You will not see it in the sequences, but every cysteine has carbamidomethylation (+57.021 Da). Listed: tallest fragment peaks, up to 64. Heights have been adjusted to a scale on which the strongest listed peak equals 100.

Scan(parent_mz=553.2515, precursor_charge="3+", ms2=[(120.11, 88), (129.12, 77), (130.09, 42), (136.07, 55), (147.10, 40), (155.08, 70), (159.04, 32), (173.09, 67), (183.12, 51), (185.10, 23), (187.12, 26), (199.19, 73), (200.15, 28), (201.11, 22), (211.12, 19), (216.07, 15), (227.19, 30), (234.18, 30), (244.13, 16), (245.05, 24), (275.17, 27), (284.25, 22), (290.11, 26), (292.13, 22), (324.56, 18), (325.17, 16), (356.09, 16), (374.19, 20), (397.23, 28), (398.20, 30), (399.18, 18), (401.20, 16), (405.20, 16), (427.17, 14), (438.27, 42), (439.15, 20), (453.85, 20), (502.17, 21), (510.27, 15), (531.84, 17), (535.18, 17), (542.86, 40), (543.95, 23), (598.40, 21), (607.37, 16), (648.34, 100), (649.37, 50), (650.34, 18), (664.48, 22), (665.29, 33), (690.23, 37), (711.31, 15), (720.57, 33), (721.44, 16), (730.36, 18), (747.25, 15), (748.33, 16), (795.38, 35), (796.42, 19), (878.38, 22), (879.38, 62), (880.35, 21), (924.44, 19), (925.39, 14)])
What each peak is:
648.34 → y5
120.11 → imm(F)
129.12 → y1-H2O
173.09 → a2
136.07 → imm(Y)
649.37 → y5 13C
438.27 → y3
147.10 → y1
542.86 → y8++
795.38 → y6
665.29 → y10++
398.20 → y6++
275.17 → y2
796.42 → y6 13C
924.44 → y7
607.37 → y9++
747.25 → b12-H2O++
427.17 → b4-H2O
Rank 1: EAEDECEFPLYKK - near certain
Mods: only the fixed ones
Elemental formula: C73H108N16O26S
Monoisotopic mass: 1656.7341 Da
Mass error: -0.9 ppm
Intensity explained: 40%
Bonds covered: 9 of 12
Order taken from the database: E1-E3, P9-L10

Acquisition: Source organism: Plasmodium berghei anka. Sample conditions: strain: ANKA. Fragment masses are of low resolution, good to about 0.5 m/z.